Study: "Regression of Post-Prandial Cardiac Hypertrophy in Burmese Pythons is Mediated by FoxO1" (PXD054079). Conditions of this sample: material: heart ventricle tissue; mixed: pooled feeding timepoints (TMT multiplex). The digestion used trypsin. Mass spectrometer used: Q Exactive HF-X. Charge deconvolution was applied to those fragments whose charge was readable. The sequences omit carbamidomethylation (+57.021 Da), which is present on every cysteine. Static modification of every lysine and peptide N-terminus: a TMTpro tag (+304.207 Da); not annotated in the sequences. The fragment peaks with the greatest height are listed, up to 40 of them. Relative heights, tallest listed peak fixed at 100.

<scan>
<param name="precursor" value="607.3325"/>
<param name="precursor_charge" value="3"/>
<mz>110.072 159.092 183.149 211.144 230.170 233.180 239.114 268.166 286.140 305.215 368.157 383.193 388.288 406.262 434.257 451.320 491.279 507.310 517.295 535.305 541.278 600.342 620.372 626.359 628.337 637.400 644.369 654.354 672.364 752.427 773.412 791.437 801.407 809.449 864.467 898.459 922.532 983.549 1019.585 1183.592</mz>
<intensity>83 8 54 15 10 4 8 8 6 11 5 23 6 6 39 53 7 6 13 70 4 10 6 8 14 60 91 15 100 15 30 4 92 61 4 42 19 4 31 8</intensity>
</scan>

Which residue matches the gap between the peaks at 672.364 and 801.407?
gap=129.043; residue=glutamate (E); residue mass=129.043

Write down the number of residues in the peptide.
Residues: 10.

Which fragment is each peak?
{"451.320": "y1 +K", "637.400": "y2 +W", "752.427": "y3 +D", "809.449": "y4 +G", "922.532": "y5 +L", "1019.585": "y6 +P", "434.257": "b1 +E", "535.305": "b2 +T", "672.364": "b3 +H", "801.407": "b4 +E", "898.459": "b5 +P", "1183.592": "b8 +LGD", "620.372": "y2-NH3", "791.437": "y4-H2O", "517.295": "b2-H2O", "654.354": "b3-H2O", "406.262": "a1", "507.310": "a2", "644.369": "a3", "773.412": "a4", "183.149": "internal-PL-CO", "211.144": "internal-PL", "239.114": "internal-TH", "268.166": "internal-PLG", "286.140": "internal-LGD", "368.157": "internal-THE", "383.193": "internal-PLGD", "110.072": "H immonium", "159.092": "W immonium", "305.215": "cleaved tag"}

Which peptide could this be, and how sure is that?
ETHEPLGDWK
Confidence in the match: 0.99